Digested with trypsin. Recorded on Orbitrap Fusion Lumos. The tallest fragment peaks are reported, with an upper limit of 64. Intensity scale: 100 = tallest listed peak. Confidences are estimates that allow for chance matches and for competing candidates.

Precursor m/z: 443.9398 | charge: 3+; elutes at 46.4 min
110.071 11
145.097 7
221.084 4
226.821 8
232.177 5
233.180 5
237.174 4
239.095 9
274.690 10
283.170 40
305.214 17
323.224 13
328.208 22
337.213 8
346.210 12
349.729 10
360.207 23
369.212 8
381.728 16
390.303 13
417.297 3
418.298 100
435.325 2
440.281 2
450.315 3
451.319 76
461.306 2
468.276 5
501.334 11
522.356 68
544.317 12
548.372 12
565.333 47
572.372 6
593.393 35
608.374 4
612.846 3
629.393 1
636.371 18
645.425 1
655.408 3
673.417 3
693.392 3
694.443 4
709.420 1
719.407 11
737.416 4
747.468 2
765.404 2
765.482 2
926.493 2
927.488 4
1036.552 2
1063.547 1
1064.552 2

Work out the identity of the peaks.
451.319: y1+, 522.356: y2+, 593.393: y3+, 694.443: y4+, 765.482: y5+, 418.298: b1+, 565.333: b2+, 636.371: b3+, 737.416: b4+, 747.468: y5-H2O+, 501.334: b2-CH4SO+, 572.372: b3-CH4SO+, 673.417: b4-CH4SO+, 719.407: b4-H2O+, 390.303: a1+, 608.374: a3+, 709.420: a4+, 305.214: intact tag

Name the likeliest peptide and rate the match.
  [+304.2071]-IM[+15.9949]ATAAK[+304.2071] 99%

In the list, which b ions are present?
b1, b2, b3 and b4.